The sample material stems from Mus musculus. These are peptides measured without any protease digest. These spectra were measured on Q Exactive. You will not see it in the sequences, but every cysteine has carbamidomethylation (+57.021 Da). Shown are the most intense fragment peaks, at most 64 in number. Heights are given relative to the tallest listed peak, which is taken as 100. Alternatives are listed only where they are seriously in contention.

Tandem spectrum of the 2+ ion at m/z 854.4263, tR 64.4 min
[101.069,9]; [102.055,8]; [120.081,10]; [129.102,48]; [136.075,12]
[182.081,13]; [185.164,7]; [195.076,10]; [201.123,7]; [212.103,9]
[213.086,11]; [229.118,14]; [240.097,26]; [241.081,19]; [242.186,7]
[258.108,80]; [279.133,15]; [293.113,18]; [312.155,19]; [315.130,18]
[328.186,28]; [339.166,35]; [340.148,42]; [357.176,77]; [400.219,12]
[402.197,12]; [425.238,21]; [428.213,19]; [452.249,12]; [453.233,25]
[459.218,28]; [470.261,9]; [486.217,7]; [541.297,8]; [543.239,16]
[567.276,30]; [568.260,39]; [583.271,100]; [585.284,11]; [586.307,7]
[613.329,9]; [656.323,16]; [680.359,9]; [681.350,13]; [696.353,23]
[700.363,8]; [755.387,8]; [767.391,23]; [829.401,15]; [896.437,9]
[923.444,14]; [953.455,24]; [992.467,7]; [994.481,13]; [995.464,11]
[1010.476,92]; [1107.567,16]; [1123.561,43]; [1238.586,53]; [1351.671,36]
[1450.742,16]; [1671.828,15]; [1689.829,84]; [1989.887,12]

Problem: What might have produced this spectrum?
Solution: QEVIDLGGEAIKGSEY
Confidence: 0.99
Also possible: nothing close

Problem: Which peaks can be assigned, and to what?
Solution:
182.081  y1 +Y
583.271  y5
696.353  y6 +I
767.391  y7 +A
896.437  y8 +E
953.455  y9 +G
1010.476  y10 +G
1123.561  y11 +L
1238.586  y12 +D
1351.671  y13 +I
1450.742  y14 +V
258.108  b2 +QE
357.176  b3 +V
470.261  b4 +I
585.284  b5 +D
755.387  b7 +LG
293.113  y2-H2O
992.467  y10-H2O
240.097  b2-H2O
241.081  b2-NH3
339.166  b3-H2O
340.148  b3-NH3
452.249  b4-H2O
453.233  b4-NH3
567.276  b5-H2O
568.260  b5-NH3
680.359  b6-H2O
681.350  b6-NH3
923.444  b9-H2O
994.481  b10-H2O
995.464  b10-NH3
1107.567  b11-H2O
101.069  a1
201.123  internal EV-CO
229.118  internal EV
242.186  internal IK
315.130  internal GGEA
328.186  internal VID
402.197  internal KGSE
102.055  E immonium
136.075  Y immonium